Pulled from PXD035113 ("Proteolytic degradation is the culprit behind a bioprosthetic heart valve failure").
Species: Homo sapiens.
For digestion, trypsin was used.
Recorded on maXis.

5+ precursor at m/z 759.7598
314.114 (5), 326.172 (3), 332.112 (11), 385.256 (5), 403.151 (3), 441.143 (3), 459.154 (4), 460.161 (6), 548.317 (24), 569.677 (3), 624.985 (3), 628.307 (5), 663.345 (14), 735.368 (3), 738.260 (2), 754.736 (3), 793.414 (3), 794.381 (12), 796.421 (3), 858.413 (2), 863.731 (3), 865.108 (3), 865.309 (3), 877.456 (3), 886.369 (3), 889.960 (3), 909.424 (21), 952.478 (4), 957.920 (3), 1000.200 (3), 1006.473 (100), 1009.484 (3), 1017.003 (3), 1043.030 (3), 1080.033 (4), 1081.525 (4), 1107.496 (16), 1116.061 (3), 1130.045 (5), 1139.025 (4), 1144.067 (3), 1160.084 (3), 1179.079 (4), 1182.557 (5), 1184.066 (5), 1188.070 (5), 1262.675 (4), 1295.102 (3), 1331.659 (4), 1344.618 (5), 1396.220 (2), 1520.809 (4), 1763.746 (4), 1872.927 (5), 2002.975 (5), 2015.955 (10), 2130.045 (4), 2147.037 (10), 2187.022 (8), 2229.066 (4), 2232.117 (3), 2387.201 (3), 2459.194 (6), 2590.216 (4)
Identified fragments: 326.172 -> int(PEV) | 332.112 -> b3 | 385.256 -> y3 | 403.151 -> b4 | 459.154 -> int(PDMD) | 460.161 -> b5 | 548.317 -> y4 | 663.345 -> y5 | 794.381 -> y6 | 863.731 -> b24+++ | 909.424 -> y7 | 1006.473 -> y8 | 1107.496 -> y9 | 1295.102 -> b24++ | 1344.618 -> b25++ | 1396.220 -> y23++
Likeliest peptide: SEDAGGAEGETPHMLLRPHVFMPEVTPDMDYLPR
Chance of being right: 90%
Close rivals: n/a
Modified residues: none | Molecular formula: C165H252N44O53S3 | Calculated monoisotopic mass: 3793.7539 Da | Bond coverage: 12 of 33 | Order taken from the database: S1-D3, G6-T11, P12-E24, L32-R34